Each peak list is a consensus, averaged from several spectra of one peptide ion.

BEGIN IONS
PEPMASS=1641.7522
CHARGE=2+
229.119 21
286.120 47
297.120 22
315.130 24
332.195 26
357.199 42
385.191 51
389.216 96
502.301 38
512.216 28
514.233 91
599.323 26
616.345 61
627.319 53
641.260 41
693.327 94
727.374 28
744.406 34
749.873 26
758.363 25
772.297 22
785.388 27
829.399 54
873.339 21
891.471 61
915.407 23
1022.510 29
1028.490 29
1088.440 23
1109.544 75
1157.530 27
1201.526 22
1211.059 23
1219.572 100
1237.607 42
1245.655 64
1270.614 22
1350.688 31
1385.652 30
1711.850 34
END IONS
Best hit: PMGVEIMAPPGMEEM[Oxidation]TSQLQSMFQNLGGQK
Conf.: moderate, 70%
Close rivals: PMGVEIMAPPGM[Oxidation]EEMTSQLQSMFQNLGGQK (very weak, 25%)
The fragments leave the site open.
Protein's organism: Escherichia coli
Fragment assignments (first sequence): internal VE 229.119 | b3 286.120 | y3 332.195 | a4 357.199 | b4 385.191 | y4 389.216 | y5 502.301 | internal PPGME 512.216 | b5 514.233 | y6-NH3 599.323 | y6 616.345 | b6 627.319 | internal PPGMEE 641.260 | y7-NH3 727.374 | y7 744.406 | b7 758.363 | b8 829.399 | y8 891.471 | y9 1022.510 | y10 1109.544 | y11 1237.607 | y12 1350.688

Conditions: Organism of origin: Escherichia coli. Peptides were fragmented with HCD.